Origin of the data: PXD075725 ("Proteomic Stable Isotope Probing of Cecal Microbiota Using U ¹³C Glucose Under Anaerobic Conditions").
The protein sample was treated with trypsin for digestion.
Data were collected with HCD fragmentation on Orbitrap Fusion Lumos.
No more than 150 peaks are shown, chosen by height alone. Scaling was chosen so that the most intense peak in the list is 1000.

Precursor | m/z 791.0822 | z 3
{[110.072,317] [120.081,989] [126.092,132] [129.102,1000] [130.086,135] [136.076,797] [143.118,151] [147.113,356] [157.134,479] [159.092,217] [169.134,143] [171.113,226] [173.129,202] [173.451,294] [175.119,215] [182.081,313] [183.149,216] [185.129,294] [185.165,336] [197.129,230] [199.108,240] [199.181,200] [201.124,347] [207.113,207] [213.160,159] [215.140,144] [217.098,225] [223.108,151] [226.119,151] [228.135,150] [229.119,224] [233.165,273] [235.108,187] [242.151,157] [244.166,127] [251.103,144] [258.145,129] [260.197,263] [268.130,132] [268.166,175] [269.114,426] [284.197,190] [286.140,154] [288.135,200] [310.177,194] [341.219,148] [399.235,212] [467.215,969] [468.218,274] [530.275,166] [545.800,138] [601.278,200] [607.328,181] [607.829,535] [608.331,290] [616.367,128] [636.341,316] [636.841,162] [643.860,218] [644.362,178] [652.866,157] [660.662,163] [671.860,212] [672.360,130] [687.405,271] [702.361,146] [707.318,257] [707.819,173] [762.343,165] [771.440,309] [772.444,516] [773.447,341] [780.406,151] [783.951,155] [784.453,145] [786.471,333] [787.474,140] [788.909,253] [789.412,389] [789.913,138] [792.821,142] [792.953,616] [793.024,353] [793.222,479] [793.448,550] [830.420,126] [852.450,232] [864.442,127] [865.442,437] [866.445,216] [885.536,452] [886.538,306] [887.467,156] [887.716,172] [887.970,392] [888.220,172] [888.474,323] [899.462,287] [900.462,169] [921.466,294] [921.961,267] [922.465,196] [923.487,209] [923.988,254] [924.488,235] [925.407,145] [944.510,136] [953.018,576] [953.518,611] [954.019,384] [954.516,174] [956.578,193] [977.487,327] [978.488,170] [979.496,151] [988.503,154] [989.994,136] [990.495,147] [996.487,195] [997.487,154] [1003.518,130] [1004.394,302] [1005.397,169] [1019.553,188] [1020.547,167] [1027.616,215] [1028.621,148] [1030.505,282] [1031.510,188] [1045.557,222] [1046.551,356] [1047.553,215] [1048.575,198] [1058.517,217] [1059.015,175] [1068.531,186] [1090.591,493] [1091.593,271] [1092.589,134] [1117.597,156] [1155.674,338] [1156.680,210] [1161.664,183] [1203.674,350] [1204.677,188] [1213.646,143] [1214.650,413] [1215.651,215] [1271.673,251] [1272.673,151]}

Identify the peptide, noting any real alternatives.
AIVGILEHADAITAMGNKVPTSY
Assignment confidence: almost certain

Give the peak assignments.
imm H	110.07
imm Y	136.08
a2	157.13
y1	182.08
b2	185.13
y2-H2O	251.10
internal PTS-H2O	268.13
y2	269.11
b3	284.20
internal PTS	286.14
b4	341.22
internal GNKV	399.24
y4	467.22
y4 iso1	468.22
b11²⁺	545.80
b13-H2O²⁺	643.86
b13-H2O²⁺ iso1	644.36
b13²⁺	652.87
y8	865.44
y8 iso1	866.45
b19-NH3²⁺	944.51
b19²⁺	953.02
b19²⁺ iso1	953.52
b19²⁺ iso2	954.02
b19²⁺ iso3	954.52
y9	996.49
y9 iso1	997.49
b10	1019.55
b11	1090.59
b11 iso1	1091.59
b11 iso2	1092.59
b12	1203.67
b12 iso1	1204.68

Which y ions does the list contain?
y1, y2, y4, y8 and y9.

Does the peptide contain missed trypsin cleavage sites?
The chain stayed uncut after K18, which makes 1.

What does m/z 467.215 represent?
Peak m/z 467.215 -> y4: the last 4 residues (PTSY), charge 1+.

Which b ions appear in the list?
b2, b3, b4, b10, b11, b12, b13 and b19.